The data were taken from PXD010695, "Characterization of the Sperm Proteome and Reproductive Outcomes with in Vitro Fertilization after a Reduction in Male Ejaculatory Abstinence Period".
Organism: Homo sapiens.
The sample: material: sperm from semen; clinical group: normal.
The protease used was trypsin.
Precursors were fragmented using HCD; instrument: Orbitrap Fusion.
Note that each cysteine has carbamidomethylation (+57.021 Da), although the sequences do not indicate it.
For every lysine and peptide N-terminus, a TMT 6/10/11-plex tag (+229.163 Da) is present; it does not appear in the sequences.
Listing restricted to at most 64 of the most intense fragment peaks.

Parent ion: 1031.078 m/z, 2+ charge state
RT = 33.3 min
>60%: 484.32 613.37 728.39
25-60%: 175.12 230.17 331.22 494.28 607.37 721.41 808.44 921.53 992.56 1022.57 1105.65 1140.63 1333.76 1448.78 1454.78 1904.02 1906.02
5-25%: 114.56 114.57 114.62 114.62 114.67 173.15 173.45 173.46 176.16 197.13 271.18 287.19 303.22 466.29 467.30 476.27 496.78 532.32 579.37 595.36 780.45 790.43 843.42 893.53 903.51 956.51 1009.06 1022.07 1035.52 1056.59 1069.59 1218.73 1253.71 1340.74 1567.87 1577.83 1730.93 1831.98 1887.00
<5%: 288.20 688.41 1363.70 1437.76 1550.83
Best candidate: TYINSLAILDDEPVIR
Conf.: 0.99
Could also be: none close
Formula: C90[13C]4H154N21[15N]O29
Intensity explained: 83%
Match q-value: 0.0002
Protein match: Protein-glutamine gamma-glutamyltransferase 4 (TGM4, P49221)
Location: 547-562
Organism: Homo sapiens
Observed mass: 2060.141 Da
Order not shown by the fragments: P13-V14
Interpreted peaks: 613.37 -> y(5); 484.32 -> y(4); 728.39 -> y(6); 992.56 -> b(7); 494.28 -> b(2); 331.22 -> b(1); 1454.78 -> y(13); 1105.65 -> b(8); 921.53 -> b(6); 1022.57 -> p-17(2+); 607.37 -> b(3); 1448.78 -> b(11); 175.12 -> y(1); 230.17 -> tag ion; 808.44 -> b(5); 1140.63 -> y(10); 721.41 -> b(4); 1333.76 -> b(10); 956.51 -> y(8); 1567.87 -> y(14); 1340.74 -> y(12); 1730.93 -> y(15); 1577.83 -> b(12); 1069.59 -> y(9); 1022.07 -> p-18(2+); 467.30 -> y(4)-17; 843.42 -> y(7); 1253.71 -> y(11); 579.37 -> a(3); 466.29 -> a(2); 271.18 -> y(2)-17; 303.22 -> a(1); 903.51 -> b(6)-18; 780.45 -> a(5); 893.53 -> a(6); 1218.73 -> b(9); 595.36 -> y(5)-18; 197.13 -> PV internal; 790.43 -> b(5)-18; 476.27 -> b(2)-18; 1437.76 -> y(13)-17; 288.20 -> y(2)